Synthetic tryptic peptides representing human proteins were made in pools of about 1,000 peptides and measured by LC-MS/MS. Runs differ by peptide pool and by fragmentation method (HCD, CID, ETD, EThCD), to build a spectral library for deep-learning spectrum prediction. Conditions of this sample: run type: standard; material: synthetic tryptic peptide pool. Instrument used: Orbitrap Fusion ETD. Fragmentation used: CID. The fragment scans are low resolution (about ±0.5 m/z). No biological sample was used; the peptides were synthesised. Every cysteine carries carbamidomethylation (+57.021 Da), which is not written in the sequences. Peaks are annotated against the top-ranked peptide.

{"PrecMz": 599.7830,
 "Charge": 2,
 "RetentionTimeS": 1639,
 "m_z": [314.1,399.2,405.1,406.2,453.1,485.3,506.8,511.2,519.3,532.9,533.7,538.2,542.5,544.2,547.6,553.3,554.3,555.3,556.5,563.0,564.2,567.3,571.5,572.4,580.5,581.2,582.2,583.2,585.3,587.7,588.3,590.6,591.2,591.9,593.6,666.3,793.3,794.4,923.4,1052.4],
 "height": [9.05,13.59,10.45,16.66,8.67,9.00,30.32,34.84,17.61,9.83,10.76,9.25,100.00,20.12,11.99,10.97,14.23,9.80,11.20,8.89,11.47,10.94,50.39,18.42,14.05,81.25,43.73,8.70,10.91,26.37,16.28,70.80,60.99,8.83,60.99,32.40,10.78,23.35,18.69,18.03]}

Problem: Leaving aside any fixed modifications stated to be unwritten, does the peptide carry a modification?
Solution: Nope.

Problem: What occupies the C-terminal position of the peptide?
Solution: Lysine, symbol K.

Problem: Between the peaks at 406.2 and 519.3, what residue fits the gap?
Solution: Gap: 113.1 | Match: leucine or isoleucine (L/I) | Residue mass: 113.1

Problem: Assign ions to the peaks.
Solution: 542.5 y8(2+), 590.6 prec-H2O(2+), 666.3 y5, 794.4 y6, 923.4 y7, 1052.4 b8, 519.3 y4, 406.2 y3, 793.3 b6, 405.1 b3

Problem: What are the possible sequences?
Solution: DCEKFLCVK (prob. 99%)

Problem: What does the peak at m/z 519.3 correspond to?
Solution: The annotation at m/z 519.3 is y4, which stands for the last 4 residues (LCVK), charge 1+.

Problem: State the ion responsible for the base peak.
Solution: m/z 542.5 is identified as y8(2+), representing the last 8 residues (CEKFLCVK), charge 2+.